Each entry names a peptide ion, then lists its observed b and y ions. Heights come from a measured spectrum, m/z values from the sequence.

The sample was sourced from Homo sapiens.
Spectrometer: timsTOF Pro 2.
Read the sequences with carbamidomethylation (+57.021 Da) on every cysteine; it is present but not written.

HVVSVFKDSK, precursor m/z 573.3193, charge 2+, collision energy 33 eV
Mz 234.145 | I 67 | ann y2; Mz 237.135 | I 74 | ann b2; Mz 336.203 | I 82 | ann b3; Mz 477.267 | I 60 | ann y4;
Mz 669.372 | I 66 | ann b6; Mz 723.404 | I 43 | ann y6; Mz 797.467 | I 46 | ann b7; Mz 810.436 | I 61 | ann y7;
Mz 909.504 | I 99 | ann y8; Mz 912.494 | I 100 | ann b8; Mz 1008.572 | I 57 | ann y9

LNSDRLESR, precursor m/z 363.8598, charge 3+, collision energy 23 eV
Mz 262.151 | I 30 | ann y2; Mz 330.693 | I 30 | ann y5++; Mz 388.206 | I 36 | ann y6++; Mz 391.194 | I 24 | ann y3;
Mz 431.723 | I 72 | ann y7++; Mz 488.744 | I 100 | ann y8++; Mz 504.278 | I 70 | ann y4; Mz 586.294 | I 17 | ann b5;
Mz 699.378 | I 14 | ann b6; Mz 828.421 | I 18 | ann b7

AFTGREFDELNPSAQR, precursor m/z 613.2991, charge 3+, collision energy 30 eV
Mz 219.113 | I 32 | ann b2; Mz 279.653 | I 11 | ann y5++; Mz 374.215 | I 13 | ann y3; Mz 461.247 | I 35 | ann y4;
Mz 527.235 | I 10 | ann b9++; Mz 533.283 | I 8 | ann b5; Mz 558.299 | I 100 | ann y5; Mz 662.326 | I 8 | ann b6;
Mz 672.342 | I 50 | ann y6; Mz 759.868 | I 9 | ann y13++; Mz 785.426 | I 10 | ann y7; Mz 809.394 | I 7 | ann b7;
Mz 810.392 | I 24 | ann y14++; Mz 832.389 | I 8 | ann b15++; Mz 883.926 | I 17 | ann y15++; Mz 914.469 | I 3 | ann y8;
Mz 924.421 | I 17 | ann b8; Mz 1053.464 | I 20 | ann b9; Mz 1166.548 | I 9 | ann b10; Mz 1280.591 | I 8 | ann b11

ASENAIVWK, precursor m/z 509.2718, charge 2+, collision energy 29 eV
Mz 333.192 | I 100 | ann y2; Mz 402.162 | I 39 | ann b4; Mz 432.261 | I 38 | ann y3; Mz 473.199 | I 45 | ann b5;
Mz 545.345 | I 73 | ann y4; Mz 586.283 | I 34 | ann b6; Mz 616.382 | I 38 | ann y5; Mz 730.425 | I 49 | ann y6;
Mz 859.467 | I 35 | ann y7; Mz 946.499 | I 21 | ann y8

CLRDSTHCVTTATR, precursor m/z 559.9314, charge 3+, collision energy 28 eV
Mz 435.698 | I 69 | ann b7++; Mz 448.251 | I 35 | ann y4; Mz 473.232 | I 75 | ann y8++; Mz 515.713 | I 91 | ann b8++;
Mz 549.299 | I 54 | ann y5; Mz 565.247 | I 54 | ann b9++; Mz 632.282 | I 23 | ann b5; Mz 648.367 | I 100 | ann y6;
Mz 666.295 | I 82 | ann b11++; Mz 733.330 | I 46 | ann b6; Mz 808.398 | I 63 | ann y7; Mz 870.389 | I 18 | ann b7;
Mz 945.457 | I 53 | ann y8

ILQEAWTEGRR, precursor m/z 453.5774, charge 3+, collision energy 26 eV
Mz 331.220 | I 15 | ann y2; Mz 388.242 | I 4 | ann y3; Mz 402.709 | I 41 | ann y6++; Mz 438.228 | I 44 | ann y7++;
Mz 502.749 | I 71 | ann y8++; Mz 517.284 | I 33 | ann y4; Mz 566.778 | I 100 | ann y9++; Mz 618.332 | I 23 | ann y5;
Mz 623.320 | I 63 | ann y10++; Mz 804.411 | I 20 | ann y6; Mz 842.441 | I 15 | ann b7; Mz 875.448 | I 30 | ann y7;
Mz 971.483 | I 4 | ann b8; Mz 1004.491 | I 33 | ann y8

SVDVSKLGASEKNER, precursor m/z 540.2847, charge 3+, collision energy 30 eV
Mz 302.135 | I 21 | ann b3; Mz 338.175 | I 24 | ann y5++; Mz 418.204 | I 31 | ann y3; Mz 445.720 | I 28 | ann y8++;
Mz 502.262 | I 61 | ann y9++; Mz 546.299 | I 27 | ann y4; Mz 601.325 | I 4 | ann b12++; Mz 609.826 | I 74 | ann y11++;
Mz 659.360 | I 39 | ann y12++; Mz 675.342 | I 24 | ann y5; Mz 716.873 | I 83 | ann y13++; Mz 729.414 | I 4 | ann b7;
Mz 762.374 | I 22 | ann y6; Mz 766.407 | I 25 | ann y14++; Mz 786.436 | I 12 | ann b8; Mz 833.411 | I 100 | ann y7;
Mz 857.473 | I 18 | ann b9; Mz 890.433 | I 70 | ann y8; Mz 944.505 | I 22 | ann b10; Mz 1003.517 | I 57 | ann y9;
Mz 1131.612 | I 9 | ann y10

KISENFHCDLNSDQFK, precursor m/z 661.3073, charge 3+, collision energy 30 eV
Mz 242.186 | I 94 | ann b2; Mz 294.181 | I 55 | ann y2; Mz 422.240 | I 41 | ann y3; Mz 428.719 | I 61 | ann b7++;
Mz 508.735 | I 79 | ann b8++; Mz 537.267 | I 69 | ann y4; Mz 563.745 | I 63 | ann y9++; Mz 566.248 | I 58 | ann b9++;
Mz 572.304 | I 70 | ann b5; Mz 622.790 | I 52 | ann b10++; Mz 624.299 | I 16 | ann y5; Mz 632.275 | I 58 | ann y10++;
Mz 679.812 | I 69 | ann b11++; Mz 705.809 | I 44 | ann y11++; Mz 719.372 | I 33 | ann b6; Mz 738.342 | I 29 | ann y6;
Mz 762.830 | I 34 | ann y12++; Mz 780.841 | I 60 | ann b13++; Mz 827.352 | I 48 | ann y13++; Mz 844.870 | I 46 | ann b14++;
Mz 851.426 | I 39 | ann y7; Mz 856.431 | I 41 | ann b7; Mz 870.868 | I 87 | ann y14++; Mz 918.404 | I 60 | ann b15++;
Mz 927.410 | I 100 | ann y15++; Mz 966.453 | I 42 | ann y8; Mz 1016.462 | I 29 | ann b8; Mz 1126.483 | I 35 | ann y9;
Mz 1131.489 | I 12 | ann b9; Mz 1263.542 | I 42 | ann y10

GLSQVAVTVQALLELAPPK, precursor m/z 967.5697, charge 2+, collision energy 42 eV
Mz 341.218 | I 86 | ann y3; Mz 386.203 | I 74 | ann b4; Mz 412.255 | I 6 | ann y4; Mz 485.272 | I 49 | ann b5;
Mz 525.340 | I 21 | ann y5; Mz 556.309 | I 58 | ann b6; Mz 654.382 | I 37 | ann y6; Mz 655.377 | I 100 | ann b7;
Mz 756.425 | I 28 | ann b8; Mz 767.466 | I 37 | ann y7; Mz 855.493 | I 31 | ann b9; Mz 880.550 | I 33 | ann y8;
Mz 951.587 | I 34 | ann y9; Mz 983.552 | I 33 | ann b10; Mz 1054.589 | I 22 | ann b11; Mz 1079.646 | I 77 | ann y10;
Mz 1167.673 | I 6 | ann b12; Mz 1178.714 | I 25 | ann y11; Mz 1279.762 | I 26 | ann y12; Mz 1280.757 | I 29 | ann b13;
Mz 1378.830 | I 15 | ann y13; Mz 1409.800 | I 15 | ann b14; Mz 1449.868 | I 21 | ann y14; Mz 1548.936 | I 35 | ann y15